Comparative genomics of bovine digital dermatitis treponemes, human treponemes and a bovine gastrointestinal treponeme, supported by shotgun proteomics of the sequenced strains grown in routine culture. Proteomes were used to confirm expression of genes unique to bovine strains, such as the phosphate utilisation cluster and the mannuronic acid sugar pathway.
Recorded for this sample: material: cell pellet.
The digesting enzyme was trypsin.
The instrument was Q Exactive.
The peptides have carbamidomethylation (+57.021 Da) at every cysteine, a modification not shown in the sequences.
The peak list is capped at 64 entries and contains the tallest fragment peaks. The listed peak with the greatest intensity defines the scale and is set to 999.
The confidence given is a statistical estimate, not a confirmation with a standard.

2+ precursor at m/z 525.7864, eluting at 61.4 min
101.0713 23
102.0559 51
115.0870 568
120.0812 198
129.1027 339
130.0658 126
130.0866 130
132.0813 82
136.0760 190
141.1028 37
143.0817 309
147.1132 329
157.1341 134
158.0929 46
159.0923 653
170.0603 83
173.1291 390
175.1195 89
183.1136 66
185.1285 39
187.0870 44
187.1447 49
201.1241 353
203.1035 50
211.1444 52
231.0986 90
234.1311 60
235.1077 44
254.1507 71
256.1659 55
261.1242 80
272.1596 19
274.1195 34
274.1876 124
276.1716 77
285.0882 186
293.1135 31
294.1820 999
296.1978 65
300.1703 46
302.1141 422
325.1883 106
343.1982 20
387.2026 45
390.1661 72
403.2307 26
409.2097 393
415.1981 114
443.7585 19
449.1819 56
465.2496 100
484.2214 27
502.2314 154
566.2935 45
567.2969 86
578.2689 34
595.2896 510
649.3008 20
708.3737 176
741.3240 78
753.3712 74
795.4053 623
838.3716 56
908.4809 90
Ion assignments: 147.1132 y1 | 294.1820 y2 | 409.2097 y3 | 595.2896 y4 | 708.3737 y5 | 795.4053 y6 | 143.0817 b2 | 256.1659 b3 | 343.1982 b4 | 129.1027 y1-H2O | 130.0866 y1-NH3 | 276.1716 y2-H2O | 325.1883 b4-H2O | 115.0870 a2 | 157.1341 internal-AI-CO | 173.1291 internal-IS-CO | 183.1136 internal-IS-H2O | 185.1285 internal-AI | 201.1241 internal-IS | 254.1507 internal-AIS-H2O | 272.1596 internal-AIS | 274.1195 internal-WD-CO | 300.1703 internal-IW | 302.1141 internal-WD | 387.2026 internal-SIW | 415.1981 internal-IWD | 449.1819 internal-WDF | 502.2314 internal-SIWD | 120.0812 F immonium | 159.0923 W immonium
Possible identities:
- AAISIWDFK (confidence 99%)
Formula: C51H75N11O13
Monoisotopic mass: 1049.5546 Da
Backbone bonds with an ion: 7 of 8
Neutral mass: 1049.558 Da
Order taken from the database: none